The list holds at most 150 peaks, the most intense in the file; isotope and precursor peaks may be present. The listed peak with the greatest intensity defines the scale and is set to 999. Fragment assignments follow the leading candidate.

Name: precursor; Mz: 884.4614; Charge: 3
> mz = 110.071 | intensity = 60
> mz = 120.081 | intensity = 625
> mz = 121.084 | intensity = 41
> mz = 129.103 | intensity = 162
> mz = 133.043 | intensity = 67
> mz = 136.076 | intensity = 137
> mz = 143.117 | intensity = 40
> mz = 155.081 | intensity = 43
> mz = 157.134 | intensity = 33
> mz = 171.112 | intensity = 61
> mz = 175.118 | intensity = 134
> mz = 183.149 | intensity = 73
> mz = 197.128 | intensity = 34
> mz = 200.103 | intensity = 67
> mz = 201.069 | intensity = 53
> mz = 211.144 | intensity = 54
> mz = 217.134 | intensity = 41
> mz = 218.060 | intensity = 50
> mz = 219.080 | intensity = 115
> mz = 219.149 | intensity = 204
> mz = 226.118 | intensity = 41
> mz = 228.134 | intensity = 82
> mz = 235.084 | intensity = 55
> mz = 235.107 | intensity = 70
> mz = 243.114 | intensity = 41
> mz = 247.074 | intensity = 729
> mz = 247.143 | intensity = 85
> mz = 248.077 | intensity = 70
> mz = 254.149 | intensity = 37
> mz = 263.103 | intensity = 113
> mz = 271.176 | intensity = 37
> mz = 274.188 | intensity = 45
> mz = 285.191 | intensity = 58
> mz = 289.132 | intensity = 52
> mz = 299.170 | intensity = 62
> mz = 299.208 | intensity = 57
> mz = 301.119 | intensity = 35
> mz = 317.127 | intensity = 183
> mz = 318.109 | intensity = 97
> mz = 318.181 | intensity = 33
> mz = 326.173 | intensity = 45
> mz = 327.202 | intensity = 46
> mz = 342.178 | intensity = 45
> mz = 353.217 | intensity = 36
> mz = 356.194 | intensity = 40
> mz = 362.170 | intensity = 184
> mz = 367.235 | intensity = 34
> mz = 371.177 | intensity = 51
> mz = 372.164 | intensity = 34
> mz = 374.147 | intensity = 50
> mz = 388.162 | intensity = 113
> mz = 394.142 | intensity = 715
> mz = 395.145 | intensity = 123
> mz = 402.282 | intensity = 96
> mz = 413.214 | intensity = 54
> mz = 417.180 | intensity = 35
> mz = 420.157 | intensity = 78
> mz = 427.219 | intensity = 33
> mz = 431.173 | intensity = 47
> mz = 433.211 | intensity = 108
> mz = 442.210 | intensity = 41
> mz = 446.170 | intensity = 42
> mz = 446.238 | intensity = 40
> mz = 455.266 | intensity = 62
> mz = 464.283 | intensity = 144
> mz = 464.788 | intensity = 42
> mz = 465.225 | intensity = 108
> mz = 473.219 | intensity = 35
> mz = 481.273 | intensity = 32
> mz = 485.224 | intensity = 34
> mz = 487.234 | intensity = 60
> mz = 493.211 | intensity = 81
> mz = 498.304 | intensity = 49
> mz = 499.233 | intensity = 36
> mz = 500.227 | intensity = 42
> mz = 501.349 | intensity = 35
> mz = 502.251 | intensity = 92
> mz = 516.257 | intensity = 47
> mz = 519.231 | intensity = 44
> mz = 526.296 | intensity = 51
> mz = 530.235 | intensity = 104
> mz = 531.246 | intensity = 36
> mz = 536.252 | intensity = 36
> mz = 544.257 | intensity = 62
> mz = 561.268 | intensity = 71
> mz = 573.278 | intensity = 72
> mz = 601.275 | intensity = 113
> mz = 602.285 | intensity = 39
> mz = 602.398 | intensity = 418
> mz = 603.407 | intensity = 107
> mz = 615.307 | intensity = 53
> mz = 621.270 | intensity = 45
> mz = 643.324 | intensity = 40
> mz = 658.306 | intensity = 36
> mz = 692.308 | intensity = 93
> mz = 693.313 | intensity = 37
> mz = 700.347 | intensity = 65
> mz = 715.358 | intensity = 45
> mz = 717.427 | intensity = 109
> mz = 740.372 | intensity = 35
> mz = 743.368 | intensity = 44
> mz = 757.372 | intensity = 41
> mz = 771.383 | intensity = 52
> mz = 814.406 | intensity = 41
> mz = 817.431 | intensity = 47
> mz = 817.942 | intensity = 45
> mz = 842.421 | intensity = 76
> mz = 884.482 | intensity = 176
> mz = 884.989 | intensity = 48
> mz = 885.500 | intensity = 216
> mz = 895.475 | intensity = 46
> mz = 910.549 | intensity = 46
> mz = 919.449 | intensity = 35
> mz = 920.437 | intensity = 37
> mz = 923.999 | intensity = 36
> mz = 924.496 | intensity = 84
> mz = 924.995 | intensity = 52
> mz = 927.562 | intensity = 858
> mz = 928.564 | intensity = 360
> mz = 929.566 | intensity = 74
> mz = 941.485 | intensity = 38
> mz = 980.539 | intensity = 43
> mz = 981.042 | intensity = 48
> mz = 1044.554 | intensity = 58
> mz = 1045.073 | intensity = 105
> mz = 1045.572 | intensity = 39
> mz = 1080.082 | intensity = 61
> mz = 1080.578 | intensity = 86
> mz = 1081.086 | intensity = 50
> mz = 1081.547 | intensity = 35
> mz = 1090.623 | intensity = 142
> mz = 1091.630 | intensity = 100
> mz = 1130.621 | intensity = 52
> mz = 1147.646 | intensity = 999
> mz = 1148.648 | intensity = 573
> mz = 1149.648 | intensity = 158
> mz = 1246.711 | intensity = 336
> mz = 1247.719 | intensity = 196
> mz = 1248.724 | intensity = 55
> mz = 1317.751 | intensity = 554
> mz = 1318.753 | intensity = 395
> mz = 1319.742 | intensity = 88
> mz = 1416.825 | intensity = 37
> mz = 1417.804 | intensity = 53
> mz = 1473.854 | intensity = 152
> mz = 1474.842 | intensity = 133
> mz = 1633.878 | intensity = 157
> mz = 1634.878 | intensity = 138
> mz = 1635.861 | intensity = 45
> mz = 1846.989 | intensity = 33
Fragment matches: 175.118: y(1) +R, 274.188: y(2) +V, 402.282: y(3) +K, 501.349: y(4) +V, 602.398: y(5) +T, 717.427: y(6) +D, 927.562: y(8) +PL, 464.283: y(8)^2+, 1090.623: y(9) +Y, 1147.646: y(10) +G, 1246.711: y(11) +V, 1317.751: y(12) +A, 1416.825: y(13) +V, 1473.854: y(14) +G, 1633.878: y(15) +C[+57.0215], 817.431: y(15)^2+, 895.475: y(17)^2+ +GV, 1846.989: y(18) +G, 923.999: y(18)^2+, 980.539: y(19)^2+ +I, 1044.554: y(21)^2+ +GA, 1080.082: y(22)^2+ +A, 247.074: b(2) +MD, 394.142: b(3) +F, 493.211: b(4) +V, 621.270: b(6) +AG, 692.308: b(7) +A, 1130.621: y(10)-NH3, 219.080: a(2), 143.117: int(VA-CO), 171.112: int(VA), 183.149: int(PL-CO), 200.103: int(AGA), 211.144: int(PL), 218.060: int(C[+57.0215]G), 219.149: int(FV-CO), 228.134: int(VAG), 235.107: int(DF-CO), 247.143: int(FV), 263.103: int(DF), 299.170: int(VAGA), 317.127: int(GVC[+57.0215]), 318.181: int(FVA), 326.173: int(PLD), 327.202: int(IGGV), 362.170: int(DFV), 374.147: int(GGVC[+57.0215]), 388.162: int(C[+57.0215]GVA), 427.219: int(PLDT), 433.211: int(DFVA), 120.081: imm F, 133.043: imm C(cam), 136.076: imm Y, 121.084: imm F iso1, 248.077: b(2) iso1, 395.145: b(3) iso1, 464.788: y(8)^2+ iso1, 693.313: b(7) iso1, 928.564: y(8) iso1, 929.566: y(8) iso2, 981.042: y(19)^2+ iso1, 1080.578: y(22)^2+ iso1, 1081.086: y(22)^2+ iso2, 1091.630: y(9) iso1, 1148.648: y(10) iso1, 1149.648: y(10) iso2, 1247.719: y(11) iso1, 1248.724: y(11) iso2, 1318.753: y(12) iso1, 1634.878: y(15) iso1
Ranking: {"MDFVAGAIGGVC[+57.0215]GVAVGYPLDTVKVR": "99%"}
Chemical formula: C118H191N31O34S2 | Monoisotopic mass: 2650.3611 Da | Mass error: +0.5 ppm | Bonds covered: 22 of 25

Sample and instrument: Sample details: run type: standard. Fragmentation method: HCD. Sample: chemically synthesised peptides.